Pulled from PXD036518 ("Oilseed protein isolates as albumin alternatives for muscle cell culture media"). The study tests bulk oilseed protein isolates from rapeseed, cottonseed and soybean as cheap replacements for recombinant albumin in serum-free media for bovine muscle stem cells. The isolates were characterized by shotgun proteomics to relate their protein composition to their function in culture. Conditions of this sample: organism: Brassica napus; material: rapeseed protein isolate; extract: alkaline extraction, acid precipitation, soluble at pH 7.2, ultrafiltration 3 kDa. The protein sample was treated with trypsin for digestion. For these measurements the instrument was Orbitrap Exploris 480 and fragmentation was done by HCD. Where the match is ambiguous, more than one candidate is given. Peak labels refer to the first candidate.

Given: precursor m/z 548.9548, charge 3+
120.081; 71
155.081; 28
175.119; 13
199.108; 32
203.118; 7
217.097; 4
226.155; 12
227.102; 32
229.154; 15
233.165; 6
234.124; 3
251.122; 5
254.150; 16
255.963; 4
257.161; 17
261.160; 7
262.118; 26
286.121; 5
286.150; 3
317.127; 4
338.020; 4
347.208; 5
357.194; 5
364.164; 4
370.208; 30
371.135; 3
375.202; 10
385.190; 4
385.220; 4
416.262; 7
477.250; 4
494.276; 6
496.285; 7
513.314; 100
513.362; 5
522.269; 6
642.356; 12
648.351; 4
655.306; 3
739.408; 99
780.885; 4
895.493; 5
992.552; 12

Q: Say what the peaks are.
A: 175.119 = y1 +R, 416.262 = y3 +IQ, 513.314 = y4 +P, 257.161 = y4^2+, 642.356 = y5 +E, 739.408 = y6 +P, 370.208 = y6^2+, 895.493 = y8 +GV, 992.552 = y9 +P, 262.118 = b3 +GGF, 375.202 = b4 +L, 522.269 = b5 +F, 286.150 = y2-NH3, 496.285 = y4-NH3, 357.194 = b4-H2O, 234.124 = a3, 347.208 = a4, 494.276 = a5, 155.081 = int PG, 199.108 = int PE-CO, 227.102 = int PE, 233.165 = int FL-CO, 254.150 = int PGV, 261.160 = int FL, 286.121 = int MPG, 385.190 = int MPGV, 120.081 = imm. F

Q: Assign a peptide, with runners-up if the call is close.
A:
#1 GGFLFMPGVPEPIQR: 0.99